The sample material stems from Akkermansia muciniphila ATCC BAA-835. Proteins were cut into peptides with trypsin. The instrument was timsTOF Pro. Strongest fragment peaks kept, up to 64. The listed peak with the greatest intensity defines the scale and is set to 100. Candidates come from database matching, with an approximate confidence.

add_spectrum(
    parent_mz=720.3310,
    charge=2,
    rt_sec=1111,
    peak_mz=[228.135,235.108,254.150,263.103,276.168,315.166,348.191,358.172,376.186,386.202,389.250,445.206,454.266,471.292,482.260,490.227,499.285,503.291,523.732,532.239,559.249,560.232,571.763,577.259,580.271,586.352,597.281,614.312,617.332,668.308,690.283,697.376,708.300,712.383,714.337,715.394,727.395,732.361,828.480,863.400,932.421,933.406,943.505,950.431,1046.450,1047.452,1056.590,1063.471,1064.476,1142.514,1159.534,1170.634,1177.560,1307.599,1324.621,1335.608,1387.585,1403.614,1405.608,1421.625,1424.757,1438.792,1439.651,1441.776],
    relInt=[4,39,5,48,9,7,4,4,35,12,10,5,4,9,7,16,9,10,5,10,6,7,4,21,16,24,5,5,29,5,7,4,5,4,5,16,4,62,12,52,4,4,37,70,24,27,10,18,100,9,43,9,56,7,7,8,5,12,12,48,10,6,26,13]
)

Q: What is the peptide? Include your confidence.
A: DFLNSMDNNLTR, 0.99

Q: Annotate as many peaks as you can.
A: int LN = 228.135 | a2 = 235.108 | b2 = 263.103 | y2 = 276.168 | int LNS = 315.166 | a3 = 348.191 | b3-H2O = 358.172 | b3 = 376.186 | y3 = 389.250 | b4 = 490.227 | y4 = 503.291 | y9-H2O(2+) = 523.732 | b5-H2O = 559.249 | b5-NH3 = 560.232 | b5 = 577.259 | y10-H2O(2+) = 580.271 | y5 = 617.332 | b6-H2O = 690.283 | b6 = 708.300 | y6 = 732.361 | y7 = 863.400 | y8-H2O = 932.421 | y8-NH3 = 933.406 | y8 = 950.431 | y9-NH3 = 1047.452 | y9 = 1064.476 | y10 = 1177.560 | y11-NH3 = 1307.599 | y11 = 1324.621 | parent = 1439.651

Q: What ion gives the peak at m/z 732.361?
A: Assignment for m/z 732.361: y6, i.e. the last 6 residues (DNNLTR), charge 1+.

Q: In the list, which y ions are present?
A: y2, y3, y4, y5, y6, y7, y8, y9, y10 and y11.